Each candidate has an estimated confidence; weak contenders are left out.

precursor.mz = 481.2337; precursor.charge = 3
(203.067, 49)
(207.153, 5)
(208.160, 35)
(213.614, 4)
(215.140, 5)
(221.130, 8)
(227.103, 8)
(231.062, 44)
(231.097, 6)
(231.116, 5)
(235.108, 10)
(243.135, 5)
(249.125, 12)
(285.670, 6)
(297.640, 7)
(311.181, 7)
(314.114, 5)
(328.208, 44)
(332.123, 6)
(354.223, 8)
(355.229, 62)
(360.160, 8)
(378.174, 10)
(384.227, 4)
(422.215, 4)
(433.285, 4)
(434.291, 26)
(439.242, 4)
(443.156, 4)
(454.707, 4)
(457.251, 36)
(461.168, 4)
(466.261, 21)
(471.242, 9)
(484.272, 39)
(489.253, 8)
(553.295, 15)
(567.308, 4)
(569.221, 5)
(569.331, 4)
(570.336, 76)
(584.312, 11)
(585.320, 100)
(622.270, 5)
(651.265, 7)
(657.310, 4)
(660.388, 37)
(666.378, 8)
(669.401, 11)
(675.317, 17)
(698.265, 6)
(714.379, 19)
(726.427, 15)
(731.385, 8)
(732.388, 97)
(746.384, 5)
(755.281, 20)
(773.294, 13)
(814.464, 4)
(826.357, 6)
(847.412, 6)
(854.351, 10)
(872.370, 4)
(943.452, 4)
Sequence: ER[Label:13C(6)]T[Phospho]NEGVIEFR[Label:13C(6)] (0.99)
Mods: a heavy SILAC label on R2, phosphorylation on T3 and a heavy SILAC label on R11
Molecular formula: C45[13C]12H93N18O23P
Monoisotopic mass: 1440.6801 Da
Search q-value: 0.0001
Species: Homo sapiens
Measured neutral mass: 1440.679 Da
Explained peaks:
| m/z | ion |
|---|---|
| 570.336 | y(4) |
| 328.208 | y(2) |
| 457.251 | y(3) |
| 755.281 | b(6)-H2O |
| 675.317 | b(6)-H3PO4 |
| 726.427 | y(6) |
| 773.294 | b(6) |
| 669.401 | y(5) |
| 854.351 | b(7)-H2O |
| 489.253 | b(4)-H3PO4 |
| 311.181 | y(2)-NH3 |
| 698.265 | b(5)-H2O |
| 285.670 | y(4)^2+ |
| 569.221 | b(4)-H2O |
| 439.242 | y(3)-H2O |
| 872.370 | b(7) |

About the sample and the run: Organism(s): Homo sapiens. Proteolysis was carried out with trypsin. Acquisition was done on Q Exactive HF-X. The peak lists were processed by MaxQuant, which moves fragments of known charge to their 1+ m/z.